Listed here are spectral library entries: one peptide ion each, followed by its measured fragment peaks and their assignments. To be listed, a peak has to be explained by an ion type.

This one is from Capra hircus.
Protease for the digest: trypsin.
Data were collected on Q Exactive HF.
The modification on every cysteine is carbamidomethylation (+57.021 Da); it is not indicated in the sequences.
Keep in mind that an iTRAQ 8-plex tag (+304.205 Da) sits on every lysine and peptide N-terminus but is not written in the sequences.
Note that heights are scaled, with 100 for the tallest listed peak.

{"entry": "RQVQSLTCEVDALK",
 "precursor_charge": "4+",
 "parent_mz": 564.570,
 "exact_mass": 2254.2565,
 "mzs": [101.071, 102.055, 133.043, 159.076, 183.113, 187.071, 201.123, 215.100, 262.086, 282.703, 290.081, 295.189, 344.722, 367.221, 389.148, 391.130, 408.751, 443.263, 451.314, 452.264, 461.308, 499.804, 504.176, 508.809, 550.328, 559.334, 572.340, 589.367, 630.343, 635.437, 639.348, 660.444, 671.410, 688.440, 703.870, 750.461, 753.410, 810.917, 816.494, 875.531, 885.516, 886.501, 903.531, 988.619, 1016.614, 1089.664, 1099.648, 1117.657],
 "intensities": [3, 39, 40, 6, 12, 5, 4, 7, 14, 7, 14, 3, 4, 3, 3, 5, 39, 25, 100, 94, 6, 17, 4, 56, 63, 48, 7, 3, 14, 11, 25, 5, 3, 7, 34, 19, 4, 12, 12, 5, 7, 6, 15, 12, 14, 5, 10, 8],
 "assignment": ["Q immonium", "E immonium", "C(cam) immonium", "int(DA-CO)", "int(SL-H2O)", "int(DA)", "int(SL)", "int(VD)", "int(TC)", "y2²⁺", "int(CE)", "b2²⁺", "b3²⁺", "y4-NH3²⁺", "int(CEV)", "int(TCE)", "b4²⁺", "b5-H2O²⁺", "y1", "b5²⁺", "b1", "b6-H2O²⁺", "int(CEVD)", "b6²⁺", "b7-H2O²⁺", "b7²⁺", "b2-NH3", "b2", "b8-H2O²⁺", "y3", "b8²⁺", "a3", "b3-NH3", "b3", "b9²⁺", "y4", "b10²⁺", "b11²⁺", "b4", "a5", "b5-H2O", "b5-NH3", "b5", "a6", "b6", "a7", "b7-H2O", "b7"]}
Confidence: 0.99

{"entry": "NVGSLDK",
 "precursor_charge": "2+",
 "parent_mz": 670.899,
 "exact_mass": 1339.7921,
 "mzs": [305.208, 391.258, 419.251, 451.315, 490.322, 518.321, 566.349, 575.340, 634.374, 644.367, 662.377, 747.466, 775.456, 823.481, 873.470, 890.479, 922.547],
 "intensities": [16, 10, 100, 48, 31, 26, 10, 16, 7, 11, 16, 7, 12, 19, 5, 31, 11],
 "assignment": ["intact tag", "a1", "b1", "y1", "a2", "b2", "y2", "b3", "a4", "b4-H2O", "b4", "a5", "b5", "y5", "b6-NH3", "b6", "y6"]}
Confidence: 0.98

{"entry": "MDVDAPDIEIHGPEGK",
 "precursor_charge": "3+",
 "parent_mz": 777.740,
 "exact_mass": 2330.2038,
 "mzs": [102.055, 110.071, 508.334, 551.277, 637.385, 734.432, 765.374, 791.454, 836.413, 1048.495, 1290.631],
 "intensities": [13, 100, 14, 28, 14, 14, 32, 27, 33, 32, 16],
 "assignment": ["E immonium", "H immonium", "y2", "b2", "y3", "y4", "b4", "y5", "b5", "b7", "b9"]}
Confidence: 0.99